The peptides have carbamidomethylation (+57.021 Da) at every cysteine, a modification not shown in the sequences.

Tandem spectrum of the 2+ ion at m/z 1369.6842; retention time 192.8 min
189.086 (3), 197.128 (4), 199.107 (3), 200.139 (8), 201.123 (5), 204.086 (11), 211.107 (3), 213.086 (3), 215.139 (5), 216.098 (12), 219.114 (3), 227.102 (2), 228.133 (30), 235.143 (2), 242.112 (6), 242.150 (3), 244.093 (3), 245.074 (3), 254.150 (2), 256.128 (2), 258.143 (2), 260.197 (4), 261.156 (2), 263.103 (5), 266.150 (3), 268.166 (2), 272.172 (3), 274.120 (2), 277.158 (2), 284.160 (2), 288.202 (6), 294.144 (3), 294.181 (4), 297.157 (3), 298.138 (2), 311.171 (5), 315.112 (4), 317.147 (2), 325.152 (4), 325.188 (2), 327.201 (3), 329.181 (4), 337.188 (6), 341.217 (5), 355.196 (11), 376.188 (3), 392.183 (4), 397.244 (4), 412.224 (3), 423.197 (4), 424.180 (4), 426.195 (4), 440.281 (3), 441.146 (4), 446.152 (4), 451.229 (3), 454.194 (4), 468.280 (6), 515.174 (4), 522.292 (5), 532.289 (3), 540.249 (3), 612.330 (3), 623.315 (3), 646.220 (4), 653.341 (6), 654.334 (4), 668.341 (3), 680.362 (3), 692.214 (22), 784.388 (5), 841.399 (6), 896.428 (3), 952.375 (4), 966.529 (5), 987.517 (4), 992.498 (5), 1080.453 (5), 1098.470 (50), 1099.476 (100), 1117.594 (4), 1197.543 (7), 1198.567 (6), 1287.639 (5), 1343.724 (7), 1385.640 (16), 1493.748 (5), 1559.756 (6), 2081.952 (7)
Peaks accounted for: 260.197 -> y2 +LK | 522.292 -> y4 +DF | 653.341 -> y5 +M | 784.388 -> y6 +M | 841.399 -> y7 +G | 1098.470 -> y9 +PC | 1197.543 -> y10 +V | 1385.640 -> y12 +TS | 228.133 -> b2 +IN | 341.217 -> b3 +L | 1080.453 -> y9-H2O | 211.107 -> b2-NH3 | 200.139 -> a2 | 242.112 -> int. PGS | 256.128 -> int. TPG | 258.143 -> int. GSL | 266.150 -> int. SVP-H2O | 284.160 -> int. SVP | 311.171 -> int. NLT-H2O | 315.112 -> int. PCG | 317.147 -> int. TNT | 329.181 -> int. NLT | 355.196 -> int. PGSL | 376.188 -> int. DFL | 446.152 -> int. PCGM | 468.280 -> int. PGSLI
Call: INLTNTPGSLITQTSVPCGMMDFLK
Match confidence: 0.90
Could also be: none in contention
Modified residues: only the fixed ones
Formula: C118H196N30O38S3
Theoretical neutral mass: 2737.3489 Da
Precursor error: +1.8 ppm
Backbone bonds with an ion: 10 of 24
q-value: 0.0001
Stretches of unproven order: I1-N2, T4-Q13, T14-S15, P17-C18, D22-F23, L24-K25

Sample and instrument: Biological source: Schistosoma mansoni. Recorded for this sample: material: male head; time: adult, 45 days after mouse infection; sex: male. Proteins were subjected to digestion with trypsin.